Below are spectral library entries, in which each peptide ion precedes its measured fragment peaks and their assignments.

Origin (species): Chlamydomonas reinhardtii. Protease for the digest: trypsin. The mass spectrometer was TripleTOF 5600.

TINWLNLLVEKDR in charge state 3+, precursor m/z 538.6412
101.066 <14%>
142.617 <14%>
169.132 <14%>
175.116 <14%> (y1)
187.140 <100%>
187.151 <42%>
200.139 <14%>
215.127 <14%>
215.133 <28%>
215.139 <42%> (b2)
228.128 <28%>
228.139 <14%>
256.102 <14%>
272.175 <14%>
273.122 <42%> (y2-NH3)
273.133 <71%>
273.138 <28%>
301.117 <28%>
301.129 <14%>
302.125 <14%>
341.220 <28%> (int. LNL)
414.214 <28%> (int. INW)
418.238 <14%> (y3)
419.244 <14%>
467.269 <14%>
487.272 <14%>
547.275 <56%> (y4)
547.293 <14%>
547.298 <14%>
550.328 <14%> (y9++)
550.825 <14%> (y9++ 13C)
624.324 <14%>
641.354 <14%>
643.367 <14%> (y10++)
643.376 <14%>
643.860 <28%>
646.329 <14%>
646.346 <14%>
646.356 <14%> (y5)
646.367 <42%>
692.390 <14%>
700.379 <56%>
700.391 <100%> (y11++)
700.397 <86%>
700.411 <28%>
700.420 <28%>
700.868 <14%>
700.905 <86%>
700.916 <71%>
742.387 <14%> (b6)
759.406 <14%>
759.425 <42%>
759.439 <28%> (y6)
759.460 <42%>
759.471 <42%>
762.448 <28%>
872.536 <28%> (y7)
872.558 <14%>
969.519 <14%> (y8-NH3)
969.563 <14%>
986.535 <14%>
986.562 <86%> (y8)
986.575 <28%>
986.588 <28%>
986.597 <71%>
986.619 <14%>
987.622 <14%>
1099.643 <14%> (y9)
1099.663 <42%>
1099.686 <14%>
1099.704 <28%>
1100.688 <14%>
Certainty: 99%

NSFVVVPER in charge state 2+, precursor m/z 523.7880
112.047 <12%>
120.079 <37%> (imm F)
152.050 <25%>
152.056 <25%>
171.146 <12%>
175.117 <12%> (y1)
207.109 <12%>
219.141 <12%>
235.124 <12%>
255.151 <12%>
331.145 <25%> (b3-H2O)
332.122 <12%> (b3-NH3)
349.140 <12%>
349.148 <25%> (b3)
349.158 <25%>
384.160 <12%>
384.196 <12%>
401.213 <37%> (y3)
448.216 <12%> (b4)
495.228 <12%>
500.270 <25%>
500.290 <37%> (y4)
535.241 <25%>
535.263 <12%>
599.330 <25%>
599.352 <100%> (y5)
599.362 <49%>
599.367 <37%>
599.384 <25%>
611.364 <12%>
628.352 <12%> (b6-H2O)
648.327 <25%>
698.397 <12%>
698.413 <37%>
698.419 <37%> (y6)
698.428 <25%>
698.435 <37%>
698.442 <25%>
698.457 <12%>
761.386 <12%>
845.460 <12%>
845.497 <37%> (y7)
847.443 <12%>
848.458 <12%>
942.514 <12%>
Certainty: 99%

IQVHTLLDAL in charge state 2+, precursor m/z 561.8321
110.067 <66%>
132.097 <49%>
132.101 <33%> (y1)
138.061 <16%>
187.063 <16%>
187.069 <16%>
203.131 <16%>
203.141 <16%> (y2)
221.102 <16%>
227.171 <16%>
229.105 <16%>
237.132 <33%>
239.109 <16%>
239.122 <16%>
242.138 <16%>
242.148 <16%> (b2)
242.160 <16%>
243.154 <16%>
318.153 <16%>
320.161 <16%>
330.153 <16%>
332.709 <16%>
338.181 <16%> (int. VHT)
365.191 <16%> (int. QVH)
380.278 <16%>
404.205 <16%>
430.223 <16%>
449.218 <16%>
460.760 <33%> (b8++)
460.770 <33%>
478.259 <16%>
478.283 <33%> (b4)
478.293 <33%>
482.276 <16%>
535.307 <16%>
544.290 <16%>
551.327 <16%> (a5)
579.327 <66%> (b5)
579.341 <33%>
579.351 <16%>
580.290 <16%>
580.319 <16%>
580.323 <33%>
648.402 <16%>
661.350 <16%>
674.404 <33%> (b6-H2O)
679.379 <16%>
680.388 <16%>
692.401 <33%> (b6)
692.419 <66%>
692.430 <16%>
718.437 <16%>
765.412 <16%>
805.481 <33%>
805.500 <16%> (b7)
805.516 <33%>
806.505 <33%>
807.437 <16%>
807.482 <16%>
808.461 <16%>
860.441 <16%>
878.509 <16%>
879.463 <16%>
881.525 <16%> (y8)
902.503 <16%> (b8-H2O)
902.522 <16%>
920.501 <33%>
920.520 <100%> (b8)
920.538 <66%>
920.547 <66%>
920.559 <16%>
920.576 <33%>
991.543 <33%>
991.549 <33%> (b9)
991.577 <84%>
992.559 <33%> (y9-NH3)
Certainty: 99%

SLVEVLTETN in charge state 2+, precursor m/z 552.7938
120.068 <33%>
133.050 <100%>
133.055 <67%>
133.060 <33%> (y1)
133.063 <33%>
173.122 <33%>
173.128 <33%> (a2)
201.108 <33%>
201.111 <33%>
201.117 <33%>
201.127 <33%> (b2)
229.107 <33%>
229.121 <67%>
231.089 <67%>
231.095 <67%>
231.119 <33%>
234.100 <100%>
234.115 <33%>
300.191 <100%> (b3)
326.171 <33%>
328.192 <33%>
342.207 <33%>
342.212 <33%>
401.263 <33%>
411.216 <33%>
411.219 <33%> (b4-H2O)
425.243 <33%>
429.169 <33%>
429.224 <33%>
429.235 <67%> (b4)
429.242 <67%>
429.251 <33%>
431.213 <33%>
445.234 <33%> (int. LTET)
446.209 <33%>
453.265 <33%>
464.205 <33%> (y4)
497.303 <33%>
500.315 <33%>
510.295 <33%> (b5-H2O)
526.581 <33%>
528.305 <33%> (b5)
559.302 <33%>
577.265 <33%>
577.288 <33%> (y5)
641.329 <33%>
642.395 <33%>
740.382 <33%>
853.496 <33%>
Certainty: 99%